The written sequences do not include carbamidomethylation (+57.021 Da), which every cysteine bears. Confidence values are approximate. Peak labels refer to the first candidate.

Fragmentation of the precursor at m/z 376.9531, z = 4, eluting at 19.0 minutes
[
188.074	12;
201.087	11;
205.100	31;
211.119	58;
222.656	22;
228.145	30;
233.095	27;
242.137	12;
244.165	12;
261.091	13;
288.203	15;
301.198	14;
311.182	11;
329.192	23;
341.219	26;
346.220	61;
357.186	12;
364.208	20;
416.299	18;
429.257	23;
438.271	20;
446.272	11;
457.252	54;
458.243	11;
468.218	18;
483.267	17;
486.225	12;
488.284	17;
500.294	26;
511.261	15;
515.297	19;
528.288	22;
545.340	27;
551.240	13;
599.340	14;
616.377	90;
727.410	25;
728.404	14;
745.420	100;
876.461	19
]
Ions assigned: 416.299 (y(3) +RLK), 545.340 (y(4) +E), 616.377 (y(5) +A), 745.420 (y(6) +E), 876.461 (y(7) +M), 228.145 (b(2) +AR), 329.192 (b(3) +T), 457.252 (b(4) +Q), 528.288 (b(5) +A), 727.410 (y(6)-H2O), 364.208 (y(6)-H2O^2), 211.119 (b(2)-NH3), 311.182 (b(3)-H2O), 511.261 (b(5)-NH3), 301.198 (a(3)), 429.257 (a(4)), 500.294 (a(5)), 201.087 (internal EA), 205.100 (internal TM-CO), 233.095 (internal TM), 261.091 (internal ME), 357.186 (internal AER)
Leading candidate: ARTQATMEAERLK
Reliability: 99%
Modifications: none
Chemical formula: C61H109N21O21S
Theoretical neutral mass: 1503.7828 Da
Precursor error: +0.4 ppm
Share of listed intensity explained: 67%
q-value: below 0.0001
From protein: Uncharacterized protein (LMXM_31_0360, E9B2F7)
Location: 139-151
Species: Leishmania mexicana

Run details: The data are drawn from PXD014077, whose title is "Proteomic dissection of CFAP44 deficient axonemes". Species sampled: Leishmania mexicana MHOM/GT/2001/U1103. Sample conditions: strain: MHOM/GT/2001/U1103 Cas9 T7; material: flagellar skeletons (axonemes) of promastigotes; genotype: parental (Cas9 T7); extract: detergent- and salt-insoluble flagellar skeleton fraction. The digest was prepared with trypsin. Instrument: Q Exactive; fragmentation: HCD.